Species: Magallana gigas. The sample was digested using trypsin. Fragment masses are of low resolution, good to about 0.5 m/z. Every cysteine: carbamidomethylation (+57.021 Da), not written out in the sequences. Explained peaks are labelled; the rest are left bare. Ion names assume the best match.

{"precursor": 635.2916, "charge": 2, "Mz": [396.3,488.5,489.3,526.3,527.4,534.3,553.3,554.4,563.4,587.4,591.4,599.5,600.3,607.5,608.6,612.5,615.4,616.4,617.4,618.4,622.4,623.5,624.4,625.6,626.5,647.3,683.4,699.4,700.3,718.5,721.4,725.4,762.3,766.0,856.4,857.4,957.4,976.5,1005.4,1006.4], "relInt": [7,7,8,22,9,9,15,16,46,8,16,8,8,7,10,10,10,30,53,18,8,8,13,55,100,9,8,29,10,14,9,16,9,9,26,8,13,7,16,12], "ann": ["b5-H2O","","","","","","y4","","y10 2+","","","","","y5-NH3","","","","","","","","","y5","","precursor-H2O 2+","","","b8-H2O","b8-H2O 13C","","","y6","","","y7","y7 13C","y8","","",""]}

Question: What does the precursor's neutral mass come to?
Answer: The expression (m/z − 1.00728) × 2 evaluates to 1268.569 Da.

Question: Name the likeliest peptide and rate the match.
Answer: SGPATMTANEYK - 99%

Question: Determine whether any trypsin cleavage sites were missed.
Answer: Missed cleavages: none.

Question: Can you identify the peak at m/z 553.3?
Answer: The peak at m/z 553.3 comes from y4, that is, the last 4 residues (NEYK), charge 1+.

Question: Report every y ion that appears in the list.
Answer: y4, y5, y6, y7, y8 and y10.

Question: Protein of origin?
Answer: Egal-1 winged helix domain-containing protein (CGI_10015984, K1R391), residues 243 to 254.